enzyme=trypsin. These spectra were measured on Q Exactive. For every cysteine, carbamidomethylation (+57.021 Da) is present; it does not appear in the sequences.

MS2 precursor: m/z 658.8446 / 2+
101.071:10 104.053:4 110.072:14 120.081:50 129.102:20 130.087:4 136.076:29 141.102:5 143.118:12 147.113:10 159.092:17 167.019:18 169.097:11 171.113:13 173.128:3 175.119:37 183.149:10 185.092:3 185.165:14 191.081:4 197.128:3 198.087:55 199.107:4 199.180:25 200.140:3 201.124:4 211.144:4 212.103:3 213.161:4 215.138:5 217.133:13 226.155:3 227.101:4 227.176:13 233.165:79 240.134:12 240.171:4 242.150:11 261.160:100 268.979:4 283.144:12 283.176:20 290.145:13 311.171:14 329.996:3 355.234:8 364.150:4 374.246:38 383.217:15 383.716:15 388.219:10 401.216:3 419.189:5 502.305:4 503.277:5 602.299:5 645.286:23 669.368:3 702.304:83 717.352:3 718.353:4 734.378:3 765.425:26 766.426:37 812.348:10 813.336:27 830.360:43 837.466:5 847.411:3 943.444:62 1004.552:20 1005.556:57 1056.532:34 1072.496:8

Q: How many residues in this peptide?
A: 11 amino acid residues.

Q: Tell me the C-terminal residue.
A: The residue is arginine (R).

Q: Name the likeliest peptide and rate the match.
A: LFILQGPEEDR, probability 99%

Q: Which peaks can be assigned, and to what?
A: 175.119 = y1, 290.145 = y2, 419.189 = y3, 645.286 = y5, 702.304 = y6, 830.360 = y7, 943.444 = y8, 1056.532 = y9, 602.299 = y10^2, 261.160 = b2, 374.246 = b3, 812.348 = y7-18, 813.336 = y7-17, 233.165 = a2, 199.107 = internal-PE-28, 199.180 = internal-IL-28, 227.101 = internal-PE, 227.176 = internal-IL, 242.150 = internal-LQ, 355.234 = internal-ILQ, 502.305 = internal-FILQ, 101.071 = Q immonium, 120.081 = F immonium

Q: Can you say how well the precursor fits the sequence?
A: By calculation the m/z is 658.8459, which means an error of -1.9 ppm.